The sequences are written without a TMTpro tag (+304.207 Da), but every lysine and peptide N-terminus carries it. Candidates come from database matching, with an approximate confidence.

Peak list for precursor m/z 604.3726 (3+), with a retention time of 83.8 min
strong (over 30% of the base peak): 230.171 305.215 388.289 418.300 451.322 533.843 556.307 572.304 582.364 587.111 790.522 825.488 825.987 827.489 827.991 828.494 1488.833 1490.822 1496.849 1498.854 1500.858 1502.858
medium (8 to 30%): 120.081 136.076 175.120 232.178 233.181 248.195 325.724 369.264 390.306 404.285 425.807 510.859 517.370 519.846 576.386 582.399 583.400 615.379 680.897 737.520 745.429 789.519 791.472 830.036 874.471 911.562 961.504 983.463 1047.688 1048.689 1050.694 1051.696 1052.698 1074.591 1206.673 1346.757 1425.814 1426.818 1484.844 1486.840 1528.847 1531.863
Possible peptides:
* KLSEYMK | 99%
PTMs: only the fixed ones | Molecular formula: C64[13C]21H142N12[15N]6O21S | Monoisotopic mass: 1810.0844 Da | Error: +6.4 ppm | Bonds covered: 6 of 6 | Neutral mass: 1810.096 Da | Stretches of unproven order: none
Fragment ions: 451.322 = y1 | 305.215 = cleaved tag | 533.843 = b4++ | 582.364 = y2 | 615.379 = b5++ | 961.504 = y5 | 745.429 = y3 | 136.076 = Imm-Y | 1074.591 = y6 | 680.897 = b6++ | 737.520 = b1 | 369.264 = b1++ | 874.471 = y4 | 425.807 = b2++

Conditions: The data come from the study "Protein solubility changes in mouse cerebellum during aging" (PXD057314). Origin (species): Mus musculus. Sample conditions: run type: fraction series; material: cerebellum; fraction: 30. Digestion of the proteins employed trypsin. Instrument and fragmentation method: Orbitrap Exploris 480, HCD.